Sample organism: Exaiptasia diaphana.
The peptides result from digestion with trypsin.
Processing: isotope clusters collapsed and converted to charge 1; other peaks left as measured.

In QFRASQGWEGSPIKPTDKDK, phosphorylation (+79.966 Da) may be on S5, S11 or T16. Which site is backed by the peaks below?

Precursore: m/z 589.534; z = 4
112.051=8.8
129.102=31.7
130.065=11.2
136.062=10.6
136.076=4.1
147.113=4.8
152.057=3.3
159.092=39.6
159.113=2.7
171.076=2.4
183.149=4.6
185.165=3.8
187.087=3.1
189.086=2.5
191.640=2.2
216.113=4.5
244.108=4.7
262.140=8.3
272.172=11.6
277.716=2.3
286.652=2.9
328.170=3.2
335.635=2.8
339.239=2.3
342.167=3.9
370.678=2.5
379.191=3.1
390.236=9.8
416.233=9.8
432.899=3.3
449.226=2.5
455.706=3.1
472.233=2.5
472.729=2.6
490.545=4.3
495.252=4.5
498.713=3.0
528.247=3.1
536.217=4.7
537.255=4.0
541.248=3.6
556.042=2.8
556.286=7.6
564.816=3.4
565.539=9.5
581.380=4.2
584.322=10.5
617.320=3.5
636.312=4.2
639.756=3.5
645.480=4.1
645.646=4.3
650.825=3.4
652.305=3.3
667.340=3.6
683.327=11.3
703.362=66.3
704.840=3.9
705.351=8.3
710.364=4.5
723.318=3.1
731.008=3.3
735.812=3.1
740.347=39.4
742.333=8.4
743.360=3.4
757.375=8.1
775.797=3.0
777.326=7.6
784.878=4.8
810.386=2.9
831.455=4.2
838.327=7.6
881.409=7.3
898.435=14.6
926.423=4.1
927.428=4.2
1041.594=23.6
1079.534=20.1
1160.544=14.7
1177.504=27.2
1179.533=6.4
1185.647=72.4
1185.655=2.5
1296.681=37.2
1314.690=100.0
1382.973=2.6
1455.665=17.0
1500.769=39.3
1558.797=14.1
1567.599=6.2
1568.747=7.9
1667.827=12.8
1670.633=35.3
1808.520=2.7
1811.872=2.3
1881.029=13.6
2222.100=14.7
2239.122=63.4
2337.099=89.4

The ions y11 at 1185.647, y12 at 1314.690 and y13 at 1500.769 fit S5 and not S11. Localization to S5 is in line with y6 at 703.362, y11 at 1185.647 and y12 at 1314.690; localization to T16 is not. Site = S5; peptide = QFRAS[+79.9663]QGWEGSPIKPTDKDK.

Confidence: 99%
Explained peaks: {"147.113": "y1 +K", "262.140": "y2 +D", "390.236": "y3 +K", "703.362": "y6 +PTD", "831.455": "y7 +K", "416.233": "y7++", "1041.594": "y9 +PI", "564.816": "y10++ +S", "1185.647": "y11 +G", "1314.690": "y12 +E", "1500.769": "y13 +W", "335.635": "b5++", "129.102": "y1-H2O", "584.322": "y11-H2O++", "1296.681": "y12-H2O", "1667.827": "y15-H2O", "286.652": "b5-H3PO4++", "757.375": "b7-H3PO4", "838.327": "b7-NH3", "379.191": "b7-H3PO4++", "472.233": "b8-H3PO4++", "216.113": "internal GW-CO", "244.108": "internal GW", "339.239": "internal PIK", "159.092": "immonium W"}